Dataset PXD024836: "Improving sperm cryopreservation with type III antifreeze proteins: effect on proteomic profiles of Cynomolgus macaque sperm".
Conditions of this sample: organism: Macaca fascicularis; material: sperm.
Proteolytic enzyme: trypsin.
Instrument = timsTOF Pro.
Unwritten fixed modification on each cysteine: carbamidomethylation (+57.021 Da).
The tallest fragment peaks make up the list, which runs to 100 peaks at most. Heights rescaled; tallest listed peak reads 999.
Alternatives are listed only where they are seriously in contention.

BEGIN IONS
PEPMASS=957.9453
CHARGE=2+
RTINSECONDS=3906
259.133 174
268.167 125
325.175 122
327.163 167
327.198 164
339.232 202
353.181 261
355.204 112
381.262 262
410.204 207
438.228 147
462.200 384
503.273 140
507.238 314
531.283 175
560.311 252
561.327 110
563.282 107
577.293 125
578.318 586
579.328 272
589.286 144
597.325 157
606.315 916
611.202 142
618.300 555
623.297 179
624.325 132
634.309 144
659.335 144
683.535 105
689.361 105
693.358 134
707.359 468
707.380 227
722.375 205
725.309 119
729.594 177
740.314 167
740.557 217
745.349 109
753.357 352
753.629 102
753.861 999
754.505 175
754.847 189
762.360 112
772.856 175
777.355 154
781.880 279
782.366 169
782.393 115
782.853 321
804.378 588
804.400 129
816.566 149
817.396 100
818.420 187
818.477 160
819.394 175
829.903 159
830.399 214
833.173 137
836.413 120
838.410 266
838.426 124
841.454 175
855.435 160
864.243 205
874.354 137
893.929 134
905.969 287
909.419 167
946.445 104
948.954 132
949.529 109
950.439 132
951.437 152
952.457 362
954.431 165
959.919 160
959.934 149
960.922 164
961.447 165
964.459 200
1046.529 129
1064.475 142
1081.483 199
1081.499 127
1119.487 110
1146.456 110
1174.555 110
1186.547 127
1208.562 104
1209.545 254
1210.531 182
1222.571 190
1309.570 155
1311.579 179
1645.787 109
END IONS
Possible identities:
1. (-18.01)-EQLGPVTQEFWDNLEK - 40%
Measured neutral mass: 1913.876 Da
Peak identities: y2-NH3+ 259.133 | b3+ 353.181 | b4+ 410.204 | y4+ 503.273 | b6-NH3+ 589.286 | b6+ 606.315 | y5+ 618.300 | b7-H2O+ 689.361 | b7+ 707.380 | y12++ 753.357 | y13-H2O++ 772.856 | y13++ 781.880 | y6+ 804.378 | b8-NH3+ 818.420 | y14-NH3++ 829.903 | y14-NH3++ isotope 830.399 | y14++ 838.426 | y15-NH3++ 893.929 | b9-H2O+ 946.445 | precursor-H2O++ 948.954 | y7+ 951.437 | b9+ 964.459 | y9+ 1208.562 | y10+ 1309.570